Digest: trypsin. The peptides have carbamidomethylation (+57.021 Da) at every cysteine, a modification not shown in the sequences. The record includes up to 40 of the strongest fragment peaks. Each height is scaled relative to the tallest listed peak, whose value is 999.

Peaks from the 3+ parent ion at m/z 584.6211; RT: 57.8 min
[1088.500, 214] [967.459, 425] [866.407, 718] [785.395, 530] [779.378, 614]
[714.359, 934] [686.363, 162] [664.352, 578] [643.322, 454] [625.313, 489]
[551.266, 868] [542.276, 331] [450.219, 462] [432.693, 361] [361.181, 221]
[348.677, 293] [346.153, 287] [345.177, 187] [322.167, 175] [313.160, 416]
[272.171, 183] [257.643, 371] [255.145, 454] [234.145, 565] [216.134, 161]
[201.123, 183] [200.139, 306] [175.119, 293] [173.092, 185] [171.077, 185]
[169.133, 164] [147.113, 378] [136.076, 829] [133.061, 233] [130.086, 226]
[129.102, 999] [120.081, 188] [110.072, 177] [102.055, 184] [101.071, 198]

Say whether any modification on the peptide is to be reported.
No, none.

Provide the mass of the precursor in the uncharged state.
The value is 1750.841 Da, the product of (m/z − 1.00728) and 3.

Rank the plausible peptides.
1. KGCPVTAATSDLTSESK (99%)

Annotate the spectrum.
129.10 y1-H2O; 714.36 b7; 551.27 y5; 866.41 y8; 779.38 y7; 664.35 y6; 234.15 y2; 785.40 b8; 625.31 b6-H2O; 450.22 y4; 643.32 b6; 967.46 y9; 313.16 b6-H2O 2+; 147.11 y1; 542.28 b5; 348.68 b7-H2O 2+; 346.15 b3; 130.09 y1-NH3; 1088.50 b11; 345.18 y3-H2O; 173.09 y3-H2O 2+; 102.06 Imm-E; 201.12 int. VT; 322.17 b6 2+; 686.36 a7; 216.13 y2-H2O

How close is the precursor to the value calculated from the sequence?
Calculated m/z: 584.6209; error: +0.4 ppm.

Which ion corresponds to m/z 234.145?
m/z 234.145 is identified as y2, representing the last 2 residues (SK), charge 1+.

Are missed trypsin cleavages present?
After K1; 1 in total.

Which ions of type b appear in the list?
b3, b5, b6, b7, b8 and b11.